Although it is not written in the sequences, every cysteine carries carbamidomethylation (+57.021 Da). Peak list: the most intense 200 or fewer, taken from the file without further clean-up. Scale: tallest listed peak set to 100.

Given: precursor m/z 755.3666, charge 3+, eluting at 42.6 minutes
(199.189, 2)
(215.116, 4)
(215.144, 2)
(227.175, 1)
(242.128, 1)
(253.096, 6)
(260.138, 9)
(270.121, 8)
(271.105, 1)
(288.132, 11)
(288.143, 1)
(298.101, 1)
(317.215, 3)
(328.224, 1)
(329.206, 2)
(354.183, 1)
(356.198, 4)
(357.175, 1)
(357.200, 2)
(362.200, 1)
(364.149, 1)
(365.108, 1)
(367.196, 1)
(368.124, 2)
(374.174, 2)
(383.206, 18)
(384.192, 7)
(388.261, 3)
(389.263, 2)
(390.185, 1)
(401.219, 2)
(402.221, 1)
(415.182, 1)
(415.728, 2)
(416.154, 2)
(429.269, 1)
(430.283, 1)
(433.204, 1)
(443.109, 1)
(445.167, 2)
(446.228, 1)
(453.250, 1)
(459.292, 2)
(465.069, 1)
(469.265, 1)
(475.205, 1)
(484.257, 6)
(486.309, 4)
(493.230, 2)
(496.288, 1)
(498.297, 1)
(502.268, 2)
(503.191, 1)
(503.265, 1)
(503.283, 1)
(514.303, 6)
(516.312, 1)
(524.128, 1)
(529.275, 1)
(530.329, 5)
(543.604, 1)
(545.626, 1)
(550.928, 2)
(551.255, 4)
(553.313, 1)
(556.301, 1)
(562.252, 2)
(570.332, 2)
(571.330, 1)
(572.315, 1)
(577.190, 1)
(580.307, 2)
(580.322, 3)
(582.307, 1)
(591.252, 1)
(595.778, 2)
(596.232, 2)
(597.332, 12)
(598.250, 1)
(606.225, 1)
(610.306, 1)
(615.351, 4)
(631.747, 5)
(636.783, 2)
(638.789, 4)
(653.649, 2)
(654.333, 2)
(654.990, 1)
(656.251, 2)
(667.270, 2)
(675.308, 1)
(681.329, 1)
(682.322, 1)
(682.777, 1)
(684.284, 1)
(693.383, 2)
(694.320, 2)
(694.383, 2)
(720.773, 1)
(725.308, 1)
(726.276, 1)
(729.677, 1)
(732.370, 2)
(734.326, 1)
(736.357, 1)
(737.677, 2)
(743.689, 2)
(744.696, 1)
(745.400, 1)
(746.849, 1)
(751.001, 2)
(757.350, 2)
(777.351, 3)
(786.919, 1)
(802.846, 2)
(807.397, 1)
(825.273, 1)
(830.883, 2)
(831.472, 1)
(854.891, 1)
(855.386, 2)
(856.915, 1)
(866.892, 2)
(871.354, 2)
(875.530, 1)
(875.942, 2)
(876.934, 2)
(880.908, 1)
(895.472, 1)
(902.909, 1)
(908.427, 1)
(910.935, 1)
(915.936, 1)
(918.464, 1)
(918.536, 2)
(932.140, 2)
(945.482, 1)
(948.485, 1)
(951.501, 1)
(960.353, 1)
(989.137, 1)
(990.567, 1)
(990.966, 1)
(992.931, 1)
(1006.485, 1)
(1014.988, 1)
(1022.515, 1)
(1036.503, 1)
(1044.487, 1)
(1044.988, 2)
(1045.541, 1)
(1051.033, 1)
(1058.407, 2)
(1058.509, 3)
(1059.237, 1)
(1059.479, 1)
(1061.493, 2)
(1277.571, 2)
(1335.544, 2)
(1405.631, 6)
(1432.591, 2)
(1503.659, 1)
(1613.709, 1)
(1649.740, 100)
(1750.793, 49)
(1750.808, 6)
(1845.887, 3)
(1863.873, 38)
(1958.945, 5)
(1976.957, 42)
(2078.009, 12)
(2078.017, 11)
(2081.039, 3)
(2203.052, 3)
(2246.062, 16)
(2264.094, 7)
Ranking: {"WTILTPFESEDDHYAAAVAK": "99%"}
Modified residues: none; Elemental formula: C104H150N24O33; Intensity explained: 60%; Bond coverage: 15 of 19; From protein: prephenate dehydrogenase (CCNA_02307, A0A0H3CA35); Taxon: Caulobacter vibrioides; Order taken from the database: P6-F7, S9-D11, V18-A19
Assignments:
227.175 internal IL
260.138 a2
270.121 b2-H2O
288.132 b2
317.215 y3
328.224 internal TIL
364.149 internal FES
374.174 internal PFE
383.206 b3-H2O
388.261 y4
401.219 b3
402.221 b3 M+1
415.728 y8 2+
416.154 internal DHY
429.269 internal TILT
459.292 y5
486.309 a4
496.288 b4-H2O
514.303 b4
530.329 y6
597.332 b5-H2O
615.351 b5
638.789 y12 2+
693.383 y7
694.320 y13-H2O 2+
694.383 b6-H2O
777.351 b13-H2O 2+
866.892 y16-H2O 2+
945.482 y9
1059.479 b19 2+
1405.631 y13
1649.740 y15
1750.793 y16
1845.887 y17-H2O
1863.873 y17
1958.945 y18-H2O
1976.957 y18
2078.009 y19
2264.094 parent

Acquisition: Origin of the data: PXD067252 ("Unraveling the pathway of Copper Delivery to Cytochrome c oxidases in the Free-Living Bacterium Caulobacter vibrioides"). The sample was obtained from Caulobacter vibrioides NA1000. Experimental condition: strain: NA1000; material: whole cells. Protein digestion was performed with trypsin. The measurements were made on timsTOF Pro.